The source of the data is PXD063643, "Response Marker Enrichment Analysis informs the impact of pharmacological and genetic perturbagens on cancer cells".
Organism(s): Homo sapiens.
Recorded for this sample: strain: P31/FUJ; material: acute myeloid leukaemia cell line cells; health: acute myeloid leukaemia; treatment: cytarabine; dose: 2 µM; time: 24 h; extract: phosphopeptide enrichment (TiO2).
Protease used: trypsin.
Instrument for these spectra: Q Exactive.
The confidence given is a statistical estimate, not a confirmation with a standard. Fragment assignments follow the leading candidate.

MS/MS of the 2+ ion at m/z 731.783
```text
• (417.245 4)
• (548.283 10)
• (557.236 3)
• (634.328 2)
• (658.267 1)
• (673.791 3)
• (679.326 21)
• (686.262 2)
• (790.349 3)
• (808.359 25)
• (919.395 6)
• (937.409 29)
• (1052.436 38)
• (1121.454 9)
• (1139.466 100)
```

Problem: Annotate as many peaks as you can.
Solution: y3 +ELR 417.25, y4 +M 548.28, y5 +M 679.33, y6 +E 808.36, y7 +E 937.41, y8 +D 1052.44, y9 +S 1139.47, y6-H2O 790.35, y7-H2O 919.40, y9-H2O 1121.45, b7-H3PO4 686.26

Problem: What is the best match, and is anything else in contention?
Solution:
1) GS[Phospho]VSDEEMMELR (98%)

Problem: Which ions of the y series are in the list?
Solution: y3, y4, y5, y6, y7, y8 and y9.

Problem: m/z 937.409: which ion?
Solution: Peak at m/z 937.409, assigned y7: the last 7 residues (EEMMELR), charge 1+.

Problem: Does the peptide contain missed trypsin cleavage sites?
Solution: Zero.